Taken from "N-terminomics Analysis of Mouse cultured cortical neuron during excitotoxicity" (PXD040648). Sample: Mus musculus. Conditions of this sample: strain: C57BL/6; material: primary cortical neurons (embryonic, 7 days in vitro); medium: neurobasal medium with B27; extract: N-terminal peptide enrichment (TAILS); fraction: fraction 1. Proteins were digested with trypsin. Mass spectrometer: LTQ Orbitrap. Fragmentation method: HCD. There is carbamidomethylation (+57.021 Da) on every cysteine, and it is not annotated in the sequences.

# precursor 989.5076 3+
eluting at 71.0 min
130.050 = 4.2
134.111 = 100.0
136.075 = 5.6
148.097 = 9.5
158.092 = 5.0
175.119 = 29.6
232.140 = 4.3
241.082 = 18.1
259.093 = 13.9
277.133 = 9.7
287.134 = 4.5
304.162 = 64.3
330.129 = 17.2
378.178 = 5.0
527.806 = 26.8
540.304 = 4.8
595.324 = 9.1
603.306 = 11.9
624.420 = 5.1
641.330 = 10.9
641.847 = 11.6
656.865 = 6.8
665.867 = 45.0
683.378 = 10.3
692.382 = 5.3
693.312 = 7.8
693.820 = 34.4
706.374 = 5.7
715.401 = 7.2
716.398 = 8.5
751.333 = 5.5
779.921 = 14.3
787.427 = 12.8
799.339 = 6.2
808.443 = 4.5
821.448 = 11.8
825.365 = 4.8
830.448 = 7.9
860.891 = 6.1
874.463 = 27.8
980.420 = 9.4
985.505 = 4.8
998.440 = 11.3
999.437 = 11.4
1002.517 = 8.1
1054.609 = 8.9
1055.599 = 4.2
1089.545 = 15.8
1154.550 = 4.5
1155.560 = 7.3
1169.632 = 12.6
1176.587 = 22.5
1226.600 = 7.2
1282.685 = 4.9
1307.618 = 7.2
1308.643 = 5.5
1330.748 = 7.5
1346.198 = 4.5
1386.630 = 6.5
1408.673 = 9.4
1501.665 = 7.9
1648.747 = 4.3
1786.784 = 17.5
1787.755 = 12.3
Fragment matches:
m/z 134.111: a1
m/z 158.092: y1-NH3
m/z 175.119: y1
m/z 277.133: b2
m/z 287.134: y2-NH3
m/z 304.162: y2
m/z 603.306: y5
m/z 656.865: b11-H2O(2+)
m/z 665.867: b11(2+)
m/z 715.401: b12(2+)
m/z 716.398: y6
m/z 779.921: b13(2+)
m/z 787.427: y7
m/z 821.448: b14-H2O(2+)
m/z 830.448: b14(2+)
m/z 874.463: y8
m/z 985.505: y9-NH3
m/z 1002.517: y9
m/z 1089.545: y10
m/z 1176.587: y11
m/z 1307.618: y12
m/z 1330.748: b11
m/z 1408.673: y13
Hits:
1. (me2+4)-EDFGPEK(me2+4)K(me2+4)TSDVETMSSQSALALDER, 90%
Modified residues: a deuterated dimethyl label on the N-terminus, a deuterated dimethyl label on K7 and a deuterated dimethyl label on K8 | Elemental formula: C125H192[2H]12N32O48S | Calculated mass: 2965.4980 Da | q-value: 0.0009 | From protein: Microtubule-associated protein 1B (Map1b, P14873) | Position in protein: 1465-1490 | Order not fixed by the main ion series: E1-D2, F3-D11, A22-D24